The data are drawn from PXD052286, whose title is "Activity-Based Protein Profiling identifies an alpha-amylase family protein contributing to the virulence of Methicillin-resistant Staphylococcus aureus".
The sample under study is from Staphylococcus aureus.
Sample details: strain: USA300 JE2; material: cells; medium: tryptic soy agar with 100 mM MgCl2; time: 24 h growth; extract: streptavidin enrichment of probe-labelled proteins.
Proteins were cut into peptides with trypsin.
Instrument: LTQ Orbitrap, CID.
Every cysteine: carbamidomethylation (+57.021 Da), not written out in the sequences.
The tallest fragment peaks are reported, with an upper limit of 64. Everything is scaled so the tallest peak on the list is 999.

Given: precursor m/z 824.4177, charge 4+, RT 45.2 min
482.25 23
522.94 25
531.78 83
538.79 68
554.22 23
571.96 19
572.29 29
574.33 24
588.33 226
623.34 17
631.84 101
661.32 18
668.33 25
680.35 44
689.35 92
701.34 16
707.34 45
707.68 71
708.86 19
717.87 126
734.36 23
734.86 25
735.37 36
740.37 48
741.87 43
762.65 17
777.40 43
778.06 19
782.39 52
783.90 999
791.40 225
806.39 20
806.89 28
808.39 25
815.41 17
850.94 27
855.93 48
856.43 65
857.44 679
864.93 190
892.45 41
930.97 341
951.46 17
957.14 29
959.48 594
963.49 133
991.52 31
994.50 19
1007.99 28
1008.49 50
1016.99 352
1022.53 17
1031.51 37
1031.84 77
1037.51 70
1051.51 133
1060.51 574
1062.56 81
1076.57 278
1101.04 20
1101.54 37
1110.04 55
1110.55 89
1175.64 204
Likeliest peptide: AIEINDHVALVSDGFFPMGDTVELAAQHGIK (90%)
PTMs: none; Elemental formula: C147H228N38O46S; Calculated monoisotopic mass: 3293.6391 Da; Precursor mass error: +0.8 ppm; Explained intensity: 89%; Bond coverage: 11 of 30; Protein match: Bifunctional purine biosynthesis protein PurH (purH, P67543); Location: 427-457; Taxon: Staphylococcus aureus; Measured neutral mass: 3293.642 Da
Explained peaks:
b9^2	482.25
y15^3	522.94
b10^2	538.79
y16^3	571.96
y16^3 M+1	572.29
b11^2	588.33
b12^2	631.84
b13-H2O^2	680.35
b13^2	689.35
y20^3	707.34
y20^3 M+1	707.68
b14-H2O^2	708.86
b14^2	717.87
y21^3	740.37
y22^3	778.06
b15-H2O^2	782.39
y15^2	783.90
b15^2	791.40
b16-H2O^2	855.93
b16-NH3^2	856.43
y16^2	857.44
b16^2	864.93
b8	892.45
y17^2	930.97
y18^2	959.48
b9	963.49
y28^3	994.50
y19-H2O^2	1007.99
y19-NH3^2	1008.49
y19^2	1016.99
y29^3	1037.51
y20-H2O^2	1051.51
y20^2	1060.51
b10	1076.57
y21-H2O^2	1101.04
y21-NH3^2	1101.54
y21^2	1110.04
y21^2 M+1	1110.55
b11	1175.64